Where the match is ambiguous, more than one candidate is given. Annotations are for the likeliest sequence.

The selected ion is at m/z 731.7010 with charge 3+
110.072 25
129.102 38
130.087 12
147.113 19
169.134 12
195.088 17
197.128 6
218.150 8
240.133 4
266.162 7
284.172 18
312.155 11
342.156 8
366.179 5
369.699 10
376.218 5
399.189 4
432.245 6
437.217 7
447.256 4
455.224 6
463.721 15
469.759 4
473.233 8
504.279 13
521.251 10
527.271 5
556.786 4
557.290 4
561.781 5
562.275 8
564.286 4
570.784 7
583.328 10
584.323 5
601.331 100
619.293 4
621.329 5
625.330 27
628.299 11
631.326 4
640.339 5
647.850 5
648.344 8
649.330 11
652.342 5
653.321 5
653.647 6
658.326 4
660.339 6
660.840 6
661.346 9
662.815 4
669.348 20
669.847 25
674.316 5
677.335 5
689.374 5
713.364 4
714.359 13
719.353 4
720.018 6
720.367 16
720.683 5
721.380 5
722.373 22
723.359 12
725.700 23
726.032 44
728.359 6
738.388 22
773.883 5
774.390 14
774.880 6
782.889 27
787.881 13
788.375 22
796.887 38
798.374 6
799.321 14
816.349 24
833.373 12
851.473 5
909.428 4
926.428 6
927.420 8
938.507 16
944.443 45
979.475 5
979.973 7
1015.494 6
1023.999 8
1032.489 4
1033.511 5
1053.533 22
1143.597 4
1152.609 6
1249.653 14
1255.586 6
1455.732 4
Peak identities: 147.113: y1 | 218.150: y2 | 376.218: y4 | 447.256: y5 | 504.279: y6 | 601.331: y7 | 738.388: y8 | 369.699: y8(2+) | 851.473: y9 | 938.507: y10 | 469.759: y10(2+) | 1053.533: y11 | 527.271: y11(2+) | 1152.609: y12 | 1249.653: y13 | 625.330: y13(2+) | 689.374: y14(2+) | 816.349: b7 | 944.443: b8 | 521.251: b9(2+) | 570.784: b10(2+) | 1255.586: b11 | 628.299: b11(2+) | 728.359: b13(2+) | 796.887: b14(2+) | 1023.999: b20(2+) | 129.102: y1-H2O | 130.087: y1-NH3 | 583.328: y7-H2O | 799.321: b7-NH3 | 926.428: b8-H2O | 927.420: b8-NH3 | 463.721: b8-H2O(2+) | 561.781: b10-H2O(2+) | 562.275: b10-NH3(2+) | 619.293: b11-H2O(2+) | 662.815: b12-H2O(2+) | 719.353: b13-H2O(2+) | 787.881: b14-H2O(2+) | 788.375: b14-NH3(2+) | 979.475: b19-H2O(2+) | 979.973: b19-NH3(2+) | 1015.494: b20-NH3(2+) | 725.700: p-H2O(3+) | 726.032: p-NH3(3+) | 169.134: internal-PV-CO | 197.128: internal-PV | 312.155: internal-PVD | 399.189: internal-PVDS | 455.224: internal-PGAGTA | 649.330: internal-PVDSLH | 110.072: Imm-H
Peptide call: QADRESEKPVDSLHPGAGTAK, probability 0.99
Mods: none; Formula: C91H149N29O34; Theoretical neutral mass: 2192.0822 Da; Mass error: -0.5 ppm; Bonds covered: 13 of 20; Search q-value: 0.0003; From protein: Spermatogenesis-associated protein 33 (SPATA33, Q96N06); Protein's organism: Homo sapiens; Precursor neutral mass: 2192.081 Da

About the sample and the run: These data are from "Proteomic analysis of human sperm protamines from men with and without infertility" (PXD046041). Origin (species): Homo sapiens. Hypotonic sperm lysis, reduction/alkylation, HCl acid extraction and TCA precipitation of protamines; SDS-PAGE protamine 1/2 bands digested with trypsin, chymotrypsin or elastase; nanoLC C18 30 min gradient, Orbitrap Fusion Lumos data-dependent MS/MS. Conditions of this sample: material: sperm; extract: acid-extracted protamines, gel bands of protamine 1 and 2. Protease used: trypsin. Measured on Orbitrap Fusion Lumos.